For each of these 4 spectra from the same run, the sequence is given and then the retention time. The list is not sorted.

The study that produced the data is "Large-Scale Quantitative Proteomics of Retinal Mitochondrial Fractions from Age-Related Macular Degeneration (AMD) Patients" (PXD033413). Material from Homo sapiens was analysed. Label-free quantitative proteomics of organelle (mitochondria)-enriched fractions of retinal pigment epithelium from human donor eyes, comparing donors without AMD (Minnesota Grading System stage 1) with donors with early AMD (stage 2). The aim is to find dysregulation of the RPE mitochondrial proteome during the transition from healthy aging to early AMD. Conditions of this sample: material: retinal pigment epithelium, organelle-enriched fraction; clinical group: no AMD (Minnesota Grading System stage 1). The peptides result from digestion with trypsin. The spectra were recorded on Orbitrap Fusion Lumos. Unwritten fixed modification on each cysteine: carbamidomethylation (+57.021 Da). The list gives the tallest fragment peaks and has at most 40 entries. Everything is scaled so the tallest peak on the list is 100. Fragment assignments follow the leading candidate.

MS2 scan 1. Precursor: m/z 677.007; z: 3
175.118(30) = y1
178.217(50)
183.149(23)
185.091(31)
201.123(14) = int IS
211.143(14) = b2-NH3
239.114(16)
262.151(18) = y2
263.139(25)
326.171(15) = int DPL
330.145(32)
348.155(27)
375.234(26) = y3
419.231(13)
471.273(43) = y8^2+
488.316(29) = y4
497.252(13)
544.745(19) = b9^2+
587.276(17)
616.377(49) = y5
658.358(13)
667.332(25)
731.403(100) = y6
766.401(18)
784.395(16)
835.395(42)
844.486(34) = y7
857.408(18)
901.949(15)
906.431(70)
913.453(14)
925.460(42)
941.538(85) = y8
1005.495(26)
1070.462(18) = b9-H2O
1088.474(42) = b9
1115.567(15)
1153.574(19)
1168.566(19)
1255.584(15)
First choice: VKKDDEEEDPLDQLISR
ID confidence: secure
Other candidates: none in contention
Recorded at 71.7 min

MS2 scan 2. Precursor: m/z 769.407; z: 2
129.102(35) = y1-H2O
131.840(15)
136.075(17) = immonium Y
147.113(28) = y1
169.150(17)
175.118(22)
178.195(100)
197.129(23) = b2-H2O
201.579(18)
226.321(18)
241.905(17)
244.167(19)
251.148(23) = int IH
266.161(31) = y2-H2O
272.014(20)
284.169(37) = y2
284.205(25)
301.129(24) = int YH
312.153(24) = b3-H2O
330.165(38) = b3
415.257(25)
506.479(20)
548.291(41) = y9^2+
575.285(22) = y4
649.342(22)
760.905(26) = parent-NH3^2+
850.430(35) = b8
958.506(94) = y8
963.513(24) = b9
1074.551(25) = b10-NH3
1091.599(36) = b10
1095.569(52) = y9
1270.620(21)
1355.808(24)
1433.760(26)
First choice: LTDIHGNVLQYHK
ID confidence: secure
Other candidates: none in contention
Recorded at 34.3 min

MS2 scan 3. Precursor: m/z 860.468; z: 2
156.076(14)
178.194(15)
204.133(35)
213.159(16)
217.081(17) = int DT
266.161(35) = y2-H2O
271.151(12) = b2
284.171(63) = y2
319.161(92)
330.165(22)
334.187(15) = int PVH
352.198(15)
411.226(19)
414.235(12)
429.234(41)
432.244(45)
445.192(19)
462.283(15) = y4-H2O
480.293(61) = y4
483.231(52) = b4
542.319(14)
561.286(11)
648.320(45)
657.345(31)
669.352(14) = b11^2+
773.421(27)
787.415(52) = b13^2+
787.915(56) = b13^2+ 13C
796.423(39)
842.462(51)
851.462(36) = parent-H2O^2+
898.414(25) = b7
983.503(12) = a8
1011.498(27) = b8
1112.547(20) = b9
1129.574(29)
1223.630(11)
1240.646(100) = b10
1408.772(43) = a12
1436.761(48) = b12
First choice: RNPDTQWITKPVHK
ID confidence: secure
Other candidates: none in contention
Recorded at 28.2 min

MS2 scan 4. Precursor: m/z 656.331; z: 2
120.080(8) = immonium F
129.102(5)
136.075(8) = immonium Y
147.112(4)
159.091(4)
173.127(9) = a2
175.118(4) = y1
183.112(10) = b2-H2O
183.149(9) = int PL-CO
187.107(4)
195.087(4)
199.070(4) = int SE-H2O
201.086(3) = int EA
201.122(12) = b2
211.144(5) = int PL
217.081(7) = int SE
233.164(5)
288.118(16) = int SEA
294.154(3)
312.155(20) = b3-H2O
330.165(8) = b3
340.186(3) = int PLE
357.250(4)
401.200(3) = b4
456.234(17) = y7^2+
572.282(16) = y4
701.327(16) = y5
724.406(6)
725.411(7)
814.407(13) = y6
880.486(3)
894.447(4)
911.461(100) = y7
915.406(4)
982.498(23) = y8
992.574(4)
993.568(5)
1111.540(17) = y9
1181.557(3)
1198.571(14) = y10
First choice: LSEAPLESFYR
ID confidence: secure
Other candidates: none in contention
Recorded at 80.2 min